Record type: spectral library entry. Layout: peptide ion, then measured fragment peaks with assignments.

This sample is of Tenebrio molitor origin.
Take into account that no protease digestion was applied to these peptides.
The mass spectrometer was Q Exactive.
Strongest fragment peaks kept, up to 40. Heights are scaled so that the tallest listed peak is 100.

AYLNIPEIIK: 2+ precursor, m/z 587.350
mz: 85.011, relInt: 11
mz: 86.097, relInt: 82, ann: immonium L/I
mz: 104.983, relInt: 10
mz: 120.081, relInt: 15
mz: 129.103, relInt: 5, ann: y1-H2O
mz: 134.994, relInt: 100
mz: 136.076, relInt: 59, ann: immonium Y
mz: 147.113, relInt: 7, ann: y1
mz: 175.087, relInt: 5
mz: 185.165, relInt: 6
mz: 207.113, relInt: 78, ann: a2
mz: 210.025, relInt: 21
mz: 211.010, relInt: 16
mz: 213.160, relInt: 11
mz: 215.139, relInt: 5, ann: int EI-CO
mz: 223.987, relInt: 7
mz: 225.025, relInt: 17
mz: 227.103, relInt: 7, ann: int PE
mz: 227.175, relInt: 7, ann: int II
mz: 228.134, relInt: 20, ann: int LN
mz: 235.108, relInt: 60, ann: b2
mz: 241.997, relInt: 34
mz: 242.982, relInt: 30
mz: 243.134, relInt: 29, ann: int EI
mz: 249.160, relInt: 6
mz: 257.113, relInt: 6
mz: 260.197, relInt: 5, ann: y2
mz: 340.187, relInt: 18, ann: int IPE
mz: 342.202, relInt: 7
mz: 348.192, relInt: 6, ann: b3
mz: 356.218, relInt: 15, ann: int EII
mz: 358.148, relInt: 6
mz: 453.270, relInt: 9, ann: int IPEI
mz: 455.288, relInt: 6
mz: 462.235, relInt: 6, ann: b4
mz: 599.377, relInt: 73, ann: y5
mz: 712.461, relInt: 21, ann: y6
mz: 826.504, relInt: 53, ann: y7
mz: 939.588, relInt: 49, ann: y8
mz: 1173.663, relInt: 6
Estimated confidence: 99%

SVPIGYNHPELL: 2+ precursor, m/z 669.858
mz: 120.081, relInt: 8
mz: 134.993, relInt: 7
mz: 136.076, relInt: 6, ann: immonium Y
mz: 159.113, relInt: 68, ann: a2
mz: 162.076, relInt: 13
mz: 169.134, relInt: 33
mz: 183.149, relInt: 82
mz: 187.108, relInt: 19, ann: b2
mz: 189.102, relInt: 17
mz: 197.129, relInt: 54
mz: 210.026, relInt: 9
mz: 211.144, relInt: 32
mz: 227.103, relInt: 11
mz: 245.128, relInt: 44
mz: 245.186, relInt: 8, ann: y2
mz: 261.145, relInt: 8
mz: 273.123, relInt: 30
mz: 283.144, relInt: 7
mz: 311.139, relInt: 6
mz: 332.161, relInt: 9
mz: 340.187, relInt: 9, ann: int PEL
mz: 358.197, relInt: 71
mz: 360.155, relInt: 59
mz: 417.177, relInt: 12
mz: 444.200, relInt: 7
mz: 471.282, relInt: 21, ann: y4
mz: 472.195, relInt: 13, ann: int GYNH
mz: 546.235, relInt: 12
mz: 564.246, relInt: 95
mz: 623.277, relInt: 8
mz: 654.336, relInt: 6
mz: 682.331, relInt: 35, ann: int PIGYNH
mz: 698.289, relInt: 6
mz: 722.384, relInt: 7, ann: y6
mz: 811.374, relInt: 14
mz: 908.427, relInt: 15
mz: 942.469, relInt: 95, ann: y8
mz: 1021.513, relInt: 15
mz: 1055.553, relInt: 25, ann: y9
mz: 1152.608, relInt: 100, ann: y10
Estimated confidence: 85%
Not ruled out: SVPLGYNHPELL [10%]

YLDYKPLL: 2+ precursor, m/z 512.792
mz: 72.082, relInt: 6
mz: 84.082, relInt: 8, ann: immonium K-NH3
mz: 85.012, relInt: 3
mz: 86.097, relInt: 44, ann: immonium L/I
mz: 103.022, relInt: 2
mz: 119.049, relInt: 2
mz: 120.081, relInt: 6
mz: 129.102, relInt: 50
mz: 132.102, relInt: 7, ann: y1
mz: 134.994, relInt: 8
mz: 136.076, relInt: 100, ann: immonium Y
mz: 147.044, relInt: 2
mz: 166.965, relInt: 2
mz: 169.133, relInt: 3
mz: 181.102, relInt: 2
mz: 183.149, relInt: 3, ann: int PL-CO
mz: 185.129, relInt: 2
mz: 197.128, relInt: 5
mz: 201.124, relInt: 3
mz: 210.025, relInt: 3
mz: 211.144, relInt: 9, ann: int PL
mz: 249.160, relInt: 64, ann: a2
mz: 277.155, relInt: 12, ann: b2
mz: 292.165, relInt: 6, ann: int YK
mz: 310.212, relInt: 5
mz: 313.155, relInt: 2
mz: 342.239, relInt: 23, ann: y3
mz: 381.250, relInt: 3
mz: 389.182, relInt: 2
mz: 392.182, relInt: 6, ann: b3
mz: 401.020, relInt: 5
mz: 407.193, relInt: 4, ann: int DYK
mz: 470.334, relInt: 5, ann: y4
mz: 617.329, relInt: 4
mz: 633.397, relInt: 8, ann: y5
mz: 730.411, relInt: 2, ann: y6-H2O
mz: 748.425, relInt: 31, ann: y6
mz: 861.509, relInt: 8, ann: y7
mz: 1025.382, relInt: 4
mz: 1025.524, relInt: 14
Estimated confidence: 99%

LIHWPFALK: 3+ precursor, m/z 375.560
mz: 84.082, relInt: 20, ann: immonium K-NH3
mz: 85.012, relInt: 9
mz: 86.097, relInt: 100, ann: immonium L/I
mz: 97.065, relInt: 13
mz: 99.045, relInt: 6
mz: 101.060, relInt: 16
mz: 108.045, relInt: 18
mz: 111.081, relInt: 6
mz: 113.060, relInt: 5
mz: 115.076, relInt: 7
mz: 120.081, relInt: 20, ann: immonium F
mz: 123.081, relInt: 12
mz: 129.102, relInt: 16, ann: y1-H2O
mz: 130.065, relInt: 14
mz: 130.087, relInt: 16, ann: y1-NH3
mz: 134.994, relInt: 6
mz: 147.113, relInt: 26, ann: y1
mz: 159.092, relInt: 24, ann: immonium W
mz: 166.061, relInt: 14
mz: 169.086, relInt: 13
mz: 199.181, relInt: 8, ann: a2
mz: 219.136, relInt: 28
mz: 234.124, relInt: 8
mz: 251.150, relInt: 21, ann: int IH
mz: 260.197, relInt: 10, ann: y2
mz: 267.159, relInt: 16
mz: 285.170, relInt: 34
mz: 296.150, relInt: 7, ann: int HW-CO
mz: 316.166, relInt: 9, ann: int PFA
mz: 324.146, relInt: 11, ann: int HW
mz: 331.234, relInt: 17, ann: y3
mz: 340.184, relInt: 5
mz: 341.160, relInt: 6
mz: 364.234, relInt: 19, ann: b3
mz: 437.231, relInt: 10, ann: int IHW
mz: 478.303, relInt: 11, ann: y4
mz: 575.356, relInt: 22, ann: y5
mz: 730.425, relInt: 20
mz: 752.387, relInt: 5
mz: 761.435, relInt: 24, ann: y6
Estimated confidence: 95%